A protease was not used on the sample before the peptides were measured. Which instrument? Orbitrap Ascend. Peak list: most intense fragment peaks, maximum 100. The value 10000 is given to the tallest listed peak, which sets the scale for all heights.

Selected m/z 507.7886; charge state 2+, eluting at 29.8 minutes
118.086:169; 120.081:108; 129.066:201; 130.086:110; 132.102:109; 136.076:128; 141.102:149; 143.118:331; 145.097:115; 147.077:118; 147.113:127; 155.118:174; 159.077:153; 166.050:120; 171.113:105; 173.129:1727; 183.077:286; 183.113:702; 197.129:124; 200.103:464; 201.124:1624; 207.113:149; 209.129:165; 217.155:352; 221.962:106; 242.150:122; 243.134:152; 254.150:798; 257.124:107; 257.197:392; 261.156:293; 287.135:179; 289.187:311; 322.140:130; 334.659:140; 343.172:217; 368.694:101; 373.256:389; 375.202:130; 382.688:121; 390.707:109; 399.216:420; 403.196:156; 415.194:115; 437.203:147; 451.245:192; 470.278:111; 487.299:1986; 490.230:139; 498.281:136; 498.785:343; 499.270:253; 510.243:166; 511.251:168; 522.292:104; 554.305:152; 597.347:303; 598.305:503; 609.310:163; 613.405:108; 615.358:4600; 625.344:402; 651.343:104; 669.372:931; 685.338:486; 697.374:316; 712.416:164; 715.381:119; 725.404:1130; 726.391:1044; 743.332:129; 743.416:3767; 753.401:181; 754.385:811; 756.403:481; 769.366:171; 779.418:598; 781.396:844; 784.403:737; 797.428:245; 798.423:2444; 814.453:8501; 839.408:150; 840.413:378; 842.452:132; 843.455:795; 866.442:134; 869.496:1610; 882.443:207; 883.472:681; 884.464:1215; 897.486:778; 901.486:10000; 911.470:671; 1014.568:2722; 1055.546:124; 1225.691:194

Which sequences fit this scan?
ISAQQNRVV
Reliability: firm

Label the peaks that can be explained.
118.086 is y1 | 159.077 is int SA | 173.129 is a2 | 183.113 is b2-H2O | 200.103 is int AQ | 201.124 is b2 | 217.155 is y2 | 254.150 is b3-H2O | 257.124 is int QQ | 287.135 is int SAQ | 373.256 is y3 | 390.707 is b7-H2O++ | 399.216 is y7-NH3++ | 415.194 is int SAQQ | 451.245 is y8++ | 470.278 is y4-NH3 | 487.299 is y4 | 498.281 is int QNRV | 498.785 is parent-H2O++ | 511.251 is b5-NH3 | 615.358 is y5 | 726.391 is y6-NH3 | 743.416 is y6 | 781.396 is b7-NH3 | 797.428 is y7-NH3 | 798.423 is b7 | 814.453 is y7 | 869.496 is a8 | 883.472 is y8-H2O | 884.464 is y8-NH3 | 897.486 is b8 | 901.486 is y8 | 1014.568 is parent

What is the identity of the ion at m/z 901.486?
The signal at m/z 901.486 corresponds to y8, namely the last 8 residues (SAQQNRVV), charge 1+.